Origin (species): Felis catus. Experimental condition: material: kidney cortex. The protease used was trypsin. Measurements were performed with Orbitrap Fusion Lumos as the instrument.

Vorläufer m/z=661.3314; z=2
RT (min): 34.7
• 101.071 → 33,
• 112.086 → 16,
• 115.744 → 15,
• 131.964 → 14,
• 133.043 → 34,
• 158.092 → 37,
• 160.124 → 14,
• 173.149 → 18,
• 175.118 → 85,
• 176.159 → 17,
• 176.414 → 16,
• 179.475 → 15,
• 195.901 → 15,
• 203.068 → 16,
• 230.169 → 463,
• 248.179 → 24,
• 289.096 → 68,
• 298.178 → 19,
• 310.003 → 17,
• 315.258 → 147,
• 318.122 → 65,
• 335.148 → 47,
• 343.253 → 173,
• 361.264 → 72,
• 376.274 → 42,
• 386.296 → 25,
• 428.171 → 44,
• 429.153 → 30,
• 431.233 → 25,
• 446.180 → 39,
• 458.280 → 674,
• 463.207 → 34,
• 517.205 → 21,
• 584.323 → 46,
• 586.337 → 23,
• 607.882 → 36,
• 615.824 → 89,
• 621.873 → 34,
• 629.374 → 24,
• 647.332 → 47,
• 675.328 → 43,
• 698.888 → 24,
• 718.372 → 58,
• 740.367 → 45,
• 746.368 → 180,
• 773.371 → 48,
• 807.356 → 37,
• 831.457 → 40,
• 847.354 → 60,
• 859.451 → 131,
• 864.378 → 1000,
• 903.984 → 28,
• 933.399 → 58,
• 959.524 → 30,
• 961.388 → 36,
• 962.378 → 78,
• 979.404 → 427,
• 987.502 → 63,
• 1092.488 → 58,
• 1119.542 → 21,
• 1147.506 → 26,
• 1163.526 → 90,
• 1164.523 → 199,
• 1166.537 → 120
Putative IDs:
  (tmt)-IN(deam)GC(cam)AIQC(cam)R, probability 0.99
Elemental formula: C50[13C]4H93N16[15N]O17S2 | Calculated mass: 1320.6481 Da | Matched intensity: 73% | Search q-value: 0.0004 | Source protein: pyruvate carboxylase (PC, A0ABI8ASF2) | Protein positions: 434-442 | Order not fixed by the main ion series: none
Peaks accounted for:
mz,ion
101.07,Imm-Q
112.09,Imm-R-NH3
133.04,Imm-C(cam)
158.09,y1-NH3
175.12,y1
230.17,intact tag
289.10,internal-QC(cam)
315.26,a1
318.12,y2-NH3
335.15,y2
343.25,b1
446.18,y3-NH3
458.28,b2
463.21,y3
647.33,y5
675.33,b4
718.37,a5
746.37,b5
807.36,y6
831.46,a6
847.35,y7-NH3
859.45,b6
864.38,y7
962.38,y8-NH3
979.40,y8
987.50,b7